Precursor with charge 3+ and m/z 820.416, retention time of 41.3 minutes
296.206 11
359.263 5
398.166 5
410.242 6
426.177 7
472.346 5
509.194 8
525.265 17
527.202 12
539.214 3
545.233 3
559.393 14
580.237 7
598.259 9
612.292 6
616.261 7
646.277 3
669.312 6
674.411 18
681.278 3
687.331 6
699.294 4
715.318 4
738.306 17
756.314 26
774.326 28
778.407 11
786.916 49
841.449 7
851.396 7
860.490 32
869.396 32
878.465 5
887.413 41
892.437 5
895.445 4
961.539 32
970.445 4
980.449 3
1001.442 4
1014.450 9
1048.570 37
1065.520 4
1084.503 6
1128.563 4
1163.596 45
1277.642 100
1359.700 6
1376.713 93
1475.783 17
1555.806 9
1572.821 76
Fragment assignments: {"y3": 359.26, "y4": 472.35, "y6": 674.41, "y7": 860.49, "y8": 961.54, "y9": 1048.57, "y10": 1163.60, "y11": 1277.64, "y12": 1376.71, "y13": 1475.78, "y14": 1572.82, "y14^2+": 786.92, "b6": 616.26, "b8": 774.33, "b9": 887.41, "y12-17": 1359.70, "y14-17": 1555.81, "y14-17^2+": 778.41, "b5-18": 527.20, "b7-18": 699.29, "b8-18": 756.31, "b9-18": 869.40, "b11-18": 1065.52, "internal PVVN": 410.24, "internal PVVND": 525.27}
Putative IDs:
* EAQDTATGIPVVNDSTWDSLVLK	0.99
Modified residues: none
Elemental formula: C107H171N27O39
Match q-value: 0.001
Observed mass: 2458.226 Da
Specificity: one end was not made by the enzyme
Order not fixed by the main ion series: E1-A6, T7-G8, D18-S19, V21-K23

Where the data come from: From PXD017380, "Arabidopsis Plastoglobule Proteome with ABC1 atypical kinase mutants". The sample is from Arabidopsis thaliana. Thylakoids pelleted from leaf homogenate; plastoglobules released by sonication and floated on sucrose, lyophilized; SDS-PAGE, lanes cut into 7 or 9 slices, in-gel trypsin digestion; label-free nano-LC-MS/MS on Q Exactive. The sample: strain: Col-0; time: 2.5 weeks growth; medium: soil, 16 hour photoperiod. The sample was digested using trypsin. Instrument for these spectra: Q Exactive.